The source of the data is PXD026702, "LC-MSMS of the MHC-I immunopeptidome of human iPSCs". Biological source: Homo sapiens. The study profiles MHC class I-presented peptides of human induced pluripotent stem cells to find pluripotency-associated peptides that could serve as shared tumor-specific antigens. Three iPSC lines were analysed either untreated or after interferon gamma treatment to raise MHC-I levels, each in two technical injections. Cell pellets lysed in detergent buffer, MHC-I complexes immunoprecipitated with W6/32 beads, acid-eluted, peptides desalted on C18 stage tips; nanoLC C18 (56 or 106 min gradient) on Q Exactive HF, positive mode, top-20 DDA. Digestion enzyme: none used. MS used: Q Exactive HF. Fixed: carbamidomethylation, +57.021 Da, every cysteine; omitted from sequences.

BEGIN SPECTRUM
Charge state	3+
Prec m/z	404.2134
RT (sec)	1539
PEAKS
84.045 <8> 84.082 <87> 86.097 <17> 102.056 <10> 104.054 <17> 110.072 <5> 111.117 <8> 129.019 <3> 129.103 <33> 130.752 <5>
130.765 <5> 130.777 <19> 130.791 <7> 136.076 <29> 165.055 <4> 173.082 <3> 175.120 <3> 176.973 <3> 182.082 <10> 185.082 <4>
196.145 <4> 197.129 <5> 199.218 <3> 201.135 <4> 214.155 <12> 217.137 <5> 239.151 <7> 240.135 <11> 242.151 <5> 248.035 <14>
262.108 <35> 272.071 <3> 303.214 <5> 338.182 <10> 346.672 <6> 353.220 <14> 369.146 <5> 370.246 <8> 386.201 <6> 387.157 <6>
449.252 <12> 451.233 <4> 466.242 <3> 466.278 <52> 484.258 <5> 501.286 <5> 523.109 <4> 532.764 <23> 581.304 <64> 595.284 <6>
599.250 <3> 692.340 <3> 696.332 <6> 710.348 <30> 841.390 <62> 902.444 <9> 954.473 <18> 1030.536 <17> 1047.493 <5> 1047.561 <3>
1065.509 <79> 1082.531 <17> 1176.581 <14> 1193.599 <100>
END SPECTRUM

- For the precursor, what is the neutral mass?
  1209.618 Da, i.e. (m/z − 1.00728) × 3.

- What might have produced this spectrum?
  KQIMEDKRY, 99%

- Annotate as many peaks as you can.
  imm. K-NH3 84.082
y_8-NH3 1065.509
y_4 581.304
y_6 841.390
y_3 466.278
y_5 710.348
imm. Y 136.076
y_8-H2O^2+ 532.764
y_7 954.473
imm. L/I 86.097
y_8 1082.531
imm. M 104.054
b_3-NH3 353.220
int(QI-CO) 214.155
y_3-NH3 449.252
b_2-NH3 240.135
y_1 182.082
y_2 338.182
imm. E 102.056
b_3 370.246
imm. E-H2O 84.045
b_2-H2O 239.151
y_5-H2O^2+ 346.672
int(QI) 242.151
b_4 501.286
b_4-NH3 484.258
y_5-H2O 692.340

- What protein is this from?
  UDP-glucuronosyltransferase 3A2 (UGT3A2, Q3SY77), residues 425 to 433.